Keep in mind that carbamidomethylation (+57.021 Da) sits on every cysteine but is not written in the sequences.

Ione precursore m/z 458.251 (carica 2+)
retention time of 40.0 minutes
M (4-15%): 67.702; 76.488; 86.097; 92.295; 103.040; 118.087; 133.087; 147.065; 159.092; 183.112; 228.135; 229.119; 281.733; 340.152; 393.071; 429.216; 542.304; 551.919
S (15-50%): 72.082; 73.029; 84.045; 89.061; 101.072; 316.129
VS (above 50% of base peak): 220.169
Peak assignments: 118.087 is y1+; 316.129 is b2+; 429.216 is b3+; 542.304 is b4+; 228.135 is y2-H2O+; 229.119 is y2-NH3+; 72.082 is imm. V; 84.045 is imm. E-H2O; 86.097 is imm. L/I; 101.072 is imm. Q; 159.092 is imm. W
Possible peptides:
1. WELLQQV: 95%
Theoretical neutral mass: 914.4862 Da | Matched intensity: 41% | Cleavages seen: 4 of 6 | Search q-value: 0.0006 | Species: Homo sapiens | Termini: one end was not made by the enzyme | Order taken from the database: W1-E2

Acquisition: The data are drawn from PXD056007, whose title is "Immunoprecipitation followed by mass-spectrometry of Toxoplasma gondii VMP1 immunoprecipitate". The sample was obtained from Toxoplasma gondii RH. The sample: strain: RH TIR1; material: tachyzoites grown in human foreskin fibroblasts; genotype: parental (RHTIR1); treatment: no auxin (IAA); time: 48 h post-infection; extract: anti-HA immunoprecipitate. Digestion enzyme: trypsin. Mass spectrometer Q Exactive HF, fragmentation HCD.